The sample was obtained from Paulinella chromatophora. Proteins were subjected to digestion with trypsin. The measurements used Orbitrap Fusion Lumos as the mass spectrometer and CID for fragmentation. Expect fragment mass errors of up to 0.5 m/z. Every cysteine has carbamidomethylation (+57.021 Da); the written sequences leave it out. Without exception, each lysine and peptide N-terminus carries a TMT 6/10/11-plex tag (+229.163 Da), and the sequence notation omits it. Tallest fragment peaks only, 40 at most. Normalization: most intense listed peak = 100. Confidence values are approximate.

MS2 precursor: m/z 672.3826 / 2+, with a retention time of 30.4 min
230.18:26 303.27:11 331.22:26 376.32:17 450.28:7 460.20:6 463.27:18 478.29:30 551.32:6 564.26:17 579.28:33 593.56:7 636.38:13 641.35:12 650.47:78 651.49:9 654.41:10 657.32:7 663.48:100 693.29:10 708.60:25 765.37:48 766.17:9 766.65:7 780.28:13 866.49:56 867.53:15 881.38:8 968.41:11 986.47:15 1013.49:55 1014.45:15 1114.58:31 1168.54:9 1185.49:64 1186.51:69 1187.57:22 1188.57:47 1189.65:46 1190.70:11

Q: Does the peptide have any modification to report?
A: No modifications to list.

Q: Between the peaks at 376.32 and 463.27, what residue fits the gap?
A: Here the gap is 86.95, a match for serine (S) with its residue mass of 87.03.

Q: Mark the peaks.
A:
ion	m/z
y1 +K	376.32
y2 +S	463.27
y3 +T	564.26
y6 +GGS	765.37
y7 +T	866.49
y8 +F	1013.49
b1 +T	331.22
b2 +F	478.29
b3 +T	579.28
b4 +G	636.38
b5 +G	693.29
b6 +S	780.28
b7 +T	881.38
b8 +S	968.41
b2-H2O	460.20
a1	303.27
a2	450.28
a3	551.32
precursor-H2O++	663.48
y7 iso1	867.53
y8 iso1	1014.45

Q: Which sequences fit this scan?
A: TFTGGSTSK
Reliability: 0.99
Other contenders: none found

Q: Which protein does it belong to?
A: Phycobiliprotein ApcE (apcE, B1X3X8), residues 115 to 123.

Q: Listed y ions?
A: y1, y2, y3, y6, y7 and y8.

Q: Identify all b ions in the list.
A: b1, b2, b3, b4, b5, b6, b7 and b8.

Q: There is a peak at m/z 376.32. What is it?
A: The ion observed at m/z 376.32 is y1. It represents the last residue (K), charge 1+.